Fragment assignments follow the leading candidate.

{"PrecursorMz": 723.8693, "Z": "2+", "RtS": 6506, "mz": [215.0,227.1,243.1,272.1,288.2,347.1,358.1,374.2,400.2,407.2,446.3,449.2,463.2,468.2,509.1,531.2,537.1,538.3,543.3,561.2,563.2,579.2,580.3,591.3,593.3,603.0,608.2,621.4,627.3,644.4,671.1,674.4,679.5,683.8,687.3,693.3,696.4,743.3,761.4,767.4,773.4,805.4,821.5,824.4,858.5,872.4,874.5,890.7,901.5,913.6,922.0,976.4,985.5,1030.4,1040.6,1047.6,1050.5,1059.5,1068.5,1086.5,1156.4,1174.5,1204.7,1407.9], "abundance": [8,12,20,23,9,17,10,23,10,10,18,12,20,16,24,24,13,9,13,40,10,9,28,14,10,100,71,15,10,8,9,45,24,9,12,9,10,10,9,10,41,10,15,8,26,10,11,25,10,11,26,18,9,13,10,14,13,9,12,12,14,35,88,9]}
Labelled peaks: y11++ (603.0); y11 (1204.7); y6 (674.4); y7 (773.4); y5 (561.2); a8 (858.5); y2-H2O (272.1); b2 (243.1); y3 (347.1); y9 (1050.5); b9 (985.5)
Leading candidate: IEPGNYVLVDGDR
Estimated probability: 99%
Modifications: none
Molecular formula: C63H99N17O22
Monoisotopic mass: 1445.7151 Da
Backbone bonds with an ion: 7 of 12
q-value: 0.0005
Order not shown by the fragments: I1-E2, P3-G4, N5-Y6, G11-R13

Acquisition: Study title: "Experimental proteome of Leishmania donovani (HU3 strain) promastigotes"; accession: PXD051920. Origin (species): Leishmania donovani. Sample conditions: strain: HU3; material: promastigote cells; time: mid-logarithmic growth phase; medium: RPMI with 10% fetal bovine serum and hemin. Enzymatic digestion was performed using trypsin. The experiment used LTQ Orbitrap Velos as its mass spectrometer. Fragments were measured at unit resolution, so match them within 0.5 m/z.